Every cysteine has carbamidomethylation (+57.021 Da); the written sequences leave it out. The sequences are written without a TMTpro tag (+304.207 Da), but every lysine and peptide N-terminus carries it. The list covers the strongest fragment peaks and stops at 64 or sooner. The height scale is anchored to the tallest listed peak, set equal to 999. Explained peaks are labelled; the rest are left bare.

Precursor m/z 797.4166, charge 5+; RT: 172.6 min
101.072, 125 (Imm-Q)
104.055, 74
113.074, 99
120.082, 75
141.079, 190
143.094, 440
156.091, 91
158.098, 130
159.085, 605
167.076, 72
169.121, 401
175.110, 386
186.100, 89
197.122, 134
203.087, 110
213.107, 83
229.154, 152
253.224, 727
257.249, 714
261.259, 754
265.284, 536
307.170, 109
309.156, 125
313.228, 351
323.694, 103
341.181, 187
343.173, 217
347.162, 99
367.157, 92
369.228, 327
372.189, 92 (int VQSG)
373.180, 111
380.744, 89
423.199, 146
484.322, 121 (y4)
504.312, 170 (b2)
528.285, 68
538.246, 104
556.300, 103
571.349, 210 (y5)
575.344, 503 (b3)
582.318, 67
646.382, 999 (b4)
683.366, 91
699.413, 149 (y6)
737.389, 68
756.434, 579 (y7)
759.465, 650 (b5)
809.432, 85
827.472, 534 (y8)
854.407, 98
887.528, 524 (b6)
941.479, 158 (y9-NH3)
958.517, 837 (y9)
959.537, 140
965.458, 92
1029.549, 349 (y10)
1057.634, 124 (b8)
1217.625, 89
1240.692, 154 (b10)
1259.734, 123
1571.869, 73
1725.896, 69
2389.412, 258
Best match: AQAALQAVNS[Dehydrated]VQSGNLALAASAAAVDAGM[Oxidation]AMAGQSPVLR 0.15 / AQAALQAVNSVQS[Dehydrated]GNLALAASAAAVDAGM[Oxidation]AMAGQSPVLR 0.10 / AQAALQAVNSVQSGNLALAAS[Dehydrated]AAAVDAGM[Oxidation]AMAGQSPVLR 0.05 / anything else 0.70
Neutral mass: 3982.047 Da

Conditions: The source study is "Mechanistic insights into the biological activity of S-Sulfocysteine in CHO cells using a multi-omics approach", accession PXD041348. organism=Cricetulus griseus. Conditions of this sample: run type: fraction series; strain: CHO-K1 GS; material: cells; extract: tryptic peptides, high pH reversed-phase fraction; fraction: fraction 1. Proteolytic enzyme: trypsin. Measured on timsTOF Pro.